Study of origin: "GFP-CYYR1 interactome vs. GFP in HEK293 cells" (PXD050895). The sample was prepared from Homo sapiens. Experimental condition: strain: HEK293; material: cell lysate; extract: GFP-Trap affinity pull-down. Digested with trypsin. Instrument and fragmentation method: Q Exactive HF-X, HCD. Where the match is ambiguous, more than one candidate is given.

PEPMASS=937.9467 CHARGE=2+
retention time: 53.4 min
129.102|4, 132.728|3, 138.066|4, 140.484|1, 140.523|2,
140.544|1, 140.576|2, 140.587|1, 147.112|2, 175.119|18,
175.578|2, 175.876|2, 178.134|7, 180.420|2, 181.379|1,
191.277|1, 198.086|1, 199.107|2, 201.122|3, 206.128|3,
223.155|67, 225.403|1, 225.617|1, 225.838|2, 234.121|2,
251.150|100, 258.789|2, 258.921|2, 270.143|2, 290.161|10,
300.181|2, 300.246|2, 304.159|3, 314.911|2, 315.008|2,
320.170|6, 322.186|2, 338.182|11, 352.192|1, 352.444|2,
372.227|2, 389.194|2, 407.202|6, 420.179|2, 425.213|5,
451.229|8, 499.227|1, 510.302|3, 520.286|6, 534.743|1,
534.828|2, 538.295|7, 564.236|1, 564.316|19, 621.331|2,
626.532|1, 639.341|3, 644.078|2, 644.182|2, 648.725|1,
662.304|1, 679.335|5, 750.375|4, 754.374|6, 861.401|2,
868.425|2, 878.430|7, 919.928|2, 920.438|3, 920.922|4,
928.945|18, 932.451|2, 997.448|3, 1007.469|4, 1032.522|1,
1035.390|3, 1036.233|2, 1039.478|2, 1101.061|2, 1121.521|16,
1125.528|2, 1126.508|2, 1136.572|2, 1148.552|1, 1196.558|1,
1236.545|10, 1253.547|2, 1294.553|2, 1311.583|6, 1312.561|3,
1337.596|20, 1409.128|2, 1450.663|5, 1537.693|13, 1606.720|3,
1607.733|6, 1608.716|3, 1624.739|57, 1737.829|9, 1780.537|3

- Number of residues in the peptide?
  The peptide has 16 residues.

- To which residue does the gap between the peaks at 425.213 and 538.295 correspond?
  The gap equals 113.082 and corresponds to leucine or isoleucine (L/I), which has a residue mass of 113.084.

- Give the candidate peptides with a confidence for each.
    HLSSLTDNEQADIFER, probability 99%

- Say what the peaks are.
  175.119 y1; 201.122 LS internal; 223.155 a2; 251.150 b2; 304.159 y2; 320.170 b3-18; 338.182 b3; 407.202 b4-18; 425.213 b4; 451.229 y3; 499.227 b9^2; 510.302 a5; 520.286 b5-18; 538.295 b5; 564.316 y4; 621.331 b6-18; 639.341 b6; 662.304 y5-17; 679.335 y5; 750.375 y6; 754.374 b7; 861.401 y7-17; 868.425 b8; 878.430 y7; 928.945 parent-18^2; 997.448 b9; 1007.469 y8; 1121.521 y9; 1125.528 b10; 1196.558 b11; 1236.545 y10; 1294.553 b12-17; 1311.583 b12; 1337.596 y11; 1450.663 y12; 1537.693 y13; 1606.720 y14-18; 1607.733 y14-17; 1624.739 y14; 1737.829 y15

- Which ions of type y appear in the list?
  y1, y2, y3, y4, y5, y6, y7, y8, y9, y10, y11, y12, y13, y14 and y15.

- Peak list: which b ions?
  b2, b3, b4, b5, b6, b7, b8, b9, b10, b11 and b12.

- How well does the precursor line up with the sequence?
  Error -0.9 ppm vs. calculated m/z 937.9476.

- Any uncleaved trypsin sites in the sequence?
  It has none.